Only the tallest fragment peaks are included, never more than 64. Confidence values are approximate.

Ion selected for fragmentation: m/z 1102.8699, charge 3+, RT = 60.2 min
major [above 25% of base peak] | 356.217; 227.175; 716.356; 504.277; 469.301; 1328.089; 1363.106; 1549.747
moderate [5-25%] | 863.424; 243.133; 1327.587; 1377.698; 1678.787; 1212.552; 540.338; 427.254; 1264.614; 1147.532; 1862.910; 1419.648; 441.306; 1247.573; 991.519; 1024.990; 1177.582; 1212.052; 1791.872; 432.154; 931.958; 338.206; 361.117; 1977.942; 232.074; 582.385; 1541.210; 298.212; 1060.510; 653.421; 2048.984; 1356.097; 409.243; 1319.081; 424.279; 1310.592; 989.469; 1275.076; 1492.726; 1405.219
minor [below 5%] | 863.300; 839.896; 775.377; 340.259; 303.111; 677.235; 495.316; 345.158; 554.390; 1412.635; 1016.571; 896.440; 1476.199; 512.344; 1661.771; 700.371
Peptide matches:
1. LIELLAC[Carbamidomethyl]AEC[Propionamide]AADALEGDLSGEKFPDSLER | 45%
2. LIEILAC[Carbamidomethyl]AEC[Propionamide]AADALEGDLSGEKFPDSLER | 45%
I/L variants: identical fragment masses.
Measured neutral mass: 3305.588 Da
Annotated peaks, assuming the first: 227.175 = b2 | 232.074 = AC[Carbamidomethyl] internal | 243.133 = IE internal | 298.212 = LLA internal | 303.111 = AC[Carbamidomethyl]A internal | 338.206 = b3-H2O | 345.158 = LAC[Carbamidomethyl] internal | 356.217 = b3 | 361.117 = C[Carbamidomethyl]AE internal | 427.254 = ELLA internal | 432.154 = AC[Carbamidomethyl]AE internal | 441.306 = a4 | 469.301 = b4 | 504.277 = y4 | 554.390 = a5 | 582.385 = b5 | 653.421 = b6 | 716.356 = y6 | 775.377 = y14++ | 839.896 = y15++ | 863.424 = y7 | 896.440 = y16++ | 931.958 = y17++ | 989.469 = y18++ | 991.519 = y8 | 1024.990 = y19++ | 1060.510 = y20++ | 1147.532 = y21++ | 1177.582 = y10 | 1212.052 = y22++ | 1212.552 = y22++ 13C | 1247.573 = y23++ | 1264.614 = y11 | 1319.081 = y24-NH3++ | 1327.587 = y24++ | 1328.089 = y24++ 13C | 1363.106 = y25++ | 1377.698 = y12 | 1419.648 = y26++ | 1476.199 = y27++ | 1492.726 = y13 | 1549.747 = y14 | 1661.771 = y15-NH3 | 1678.787 = y15 | 1791.872 = y16 | 1862.910 = y17 | 1977.942 = y18 | 2048.984 = y19

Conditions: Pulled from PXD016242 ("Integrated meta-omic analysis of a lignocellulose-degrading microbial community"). Protein cleavage by trypsin. How were the spectra acquired? On Q Exactive, using HCD.